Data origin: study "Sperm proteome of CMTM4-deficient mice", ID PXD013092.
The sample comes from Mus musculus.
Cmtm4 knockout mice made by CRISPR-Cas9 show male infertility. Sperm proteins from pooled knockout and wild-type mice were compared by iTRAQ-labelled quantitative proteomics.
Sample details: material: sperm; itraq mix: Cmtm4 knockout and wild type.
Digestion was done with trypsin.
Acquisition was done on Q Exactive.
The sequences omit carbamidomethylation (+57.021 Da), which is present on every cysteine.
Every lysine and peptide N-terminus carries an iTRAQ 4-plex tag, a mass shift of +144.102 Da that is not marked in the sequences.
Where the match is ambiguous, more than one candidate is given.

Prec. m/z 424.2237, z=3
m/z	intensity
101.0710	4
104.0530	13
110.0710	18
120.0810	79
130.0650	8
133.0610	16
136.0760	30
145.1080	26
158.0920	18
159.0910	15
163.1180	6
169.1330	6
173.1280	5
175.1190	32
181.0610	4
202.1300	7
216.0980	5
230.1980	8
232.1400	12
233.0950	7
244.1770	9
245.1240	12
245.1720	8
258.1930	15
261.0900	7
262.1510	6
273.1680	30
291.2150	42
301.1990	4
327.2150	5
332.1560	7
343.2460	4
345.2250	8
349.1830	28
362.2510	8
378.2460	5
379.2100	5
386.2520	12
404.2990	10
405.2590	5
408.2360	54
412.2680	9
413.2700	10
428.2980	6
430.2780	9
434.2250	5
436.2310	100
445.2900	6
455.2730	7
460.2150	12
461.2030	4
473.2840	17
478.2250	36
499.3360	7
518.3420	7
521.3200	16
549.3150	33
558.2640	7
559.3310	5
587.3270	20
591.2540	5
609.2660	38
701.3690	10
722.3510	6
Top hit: GAYLLMESSR - very strong
PTMs: only the fixed ones; Theoretical neutral mass: 1269.6509 Da; Mass error: -1.3 ppm; Explained intensity: 55%; Protein's organism: Mus musculus; Observed mass: 1269.649 Da; Stretches of unproven order: none
What each peak is:
101.0710	4	unassigned
104.0530	13	imm(M)
110.0710	18	unassigned
120.0810	79	unassigned
130.0650	8	unassigned
133.0610	16	unassigned
136.0760	30	imm(Y)
145.1080	26	intact tag
158.0920	18	y1-NH3
159.0910	15	unassigned
163.1180	6	unassigned
169.1330	6	unassigned
173.1280	5	unassigned
175.1190	32	y1
181.0610	4	unassigned
202.1300	7	b1
216.0980	5	unassigned
230.1980	8	unassigned
232.1400	12	unassigned
233.0950	7	internal ME-CO
244.1770	9	unassigned
245.1240	12	y2-NH3
245.1720	8	a2
258.1930	15	unassigned
261.0900	7	internal ME
262.1510	6	y2
273.1680	30	b2
291.2150	42	unassigned
301.1990	4	unassigned
327.2150	5	unassigned
332.1560	7	y3-NH3
343.2460	4	unassigned
345.2250	8	unassigned
349.1830	28	y3
362.2510	8	unassigned
378.2460	5	unassigned
379.2100	5	unassigned
386.2520	12	unassigned
404.2990	10	unassigned
405.2590	5	unassigned
408.2360	54	a3
412.2680	9	unassigned
413.2700	10	unassigned
428.2980	6	unassigned
430.2780	9	unassigned
434.2250	5	unassigned
436.2310	100	b3
445.2900	6	unassigned
455.2730	7	unassigned
460.2150	12	y4-H2O
461.2030	4	y4-NH3
473.2840	17	unassigned
478.2250	36	y4
499.3360	7	unassigned
518.3420	7	unassigned
521.3200	16	a4
549.3150	33	b4
558.2640	7	unassigned
559.3310	5	unassigned
587.3270	20	unassigned
591.2540	5	y5-H2O
609.2660	38	y5
701.3690	10	unassigned
722.3510	6	y6